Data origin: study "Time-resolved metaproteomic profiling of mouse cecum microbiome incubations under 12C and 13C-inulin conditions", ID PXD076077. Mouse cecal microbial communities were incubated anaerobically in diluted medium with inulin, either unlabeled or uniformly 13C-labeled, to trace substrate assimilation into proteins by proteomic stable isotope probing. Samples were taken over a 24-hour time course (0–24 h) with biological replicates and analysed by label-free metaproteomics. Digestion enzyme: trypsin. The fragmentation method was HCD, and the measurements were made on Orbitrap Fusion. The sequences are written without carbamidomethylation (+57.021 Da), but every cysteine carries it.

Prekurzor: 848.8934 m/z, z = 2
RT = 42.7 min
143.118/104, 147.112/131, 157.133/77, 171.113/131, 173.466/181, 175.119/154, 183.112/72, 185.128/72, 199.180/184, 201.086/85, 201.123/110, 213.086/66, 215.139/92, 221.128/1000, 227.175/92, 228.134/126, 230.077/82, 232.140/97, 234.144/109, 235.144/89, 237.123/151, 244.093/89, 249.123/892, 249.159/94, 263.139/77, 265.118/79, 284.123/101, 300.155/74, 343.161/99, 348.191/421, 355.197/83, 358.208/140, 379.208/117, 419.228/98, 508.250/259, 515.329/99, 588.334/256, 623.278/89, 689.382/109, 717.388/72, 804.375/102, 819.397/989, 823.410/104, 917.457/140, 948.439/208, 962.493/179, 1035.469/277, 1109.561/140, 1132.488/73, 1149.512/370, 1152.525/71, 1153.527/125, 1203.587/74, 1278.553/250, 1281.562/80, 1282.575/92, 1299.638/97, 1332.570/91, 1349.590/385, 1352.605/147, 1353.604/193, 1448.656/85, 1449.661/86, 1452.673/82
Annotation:
m/z 143.118: internal-VA-CO
m/z 171.113: internal-VA
m/z 175.119: y1
m/z 201.086: internal-AE
m/z 221.128: a2
m/z 232.140: y2
m/z 244.093: internal-EN
m/z 249.123: b2
m/z 300.155: internal-VAE
m/z 348.191: b3
m/z 379.208: y3
m/z 419.228: b4
m/z 508.250: y4
m/z 623.278: y5
m/z 819.397: y7
m/z 948.439: y8
m/z 1035.469: y9
m/z 1132.488: y10-NH3
m/z 1149.512: y10
m/z 1278.553: y11
m/z 1332.570: y12-NH3
m/z 1349.590: y12
m/z 1448.656: y13
m/z 1449.661: y13 M+1
What it could be:
* TFVAENSEPVDEFGR [very high, 99%]
Mods: none
Chemical formula: C74H109N19O27
Bond coverage: 12 of 14
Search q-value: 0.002
Measured neutral mass: 1695.772 Da
Specificity: one end was not made by the enzyme
Residues whose order the peaks leave open: T1-F2, P9-V10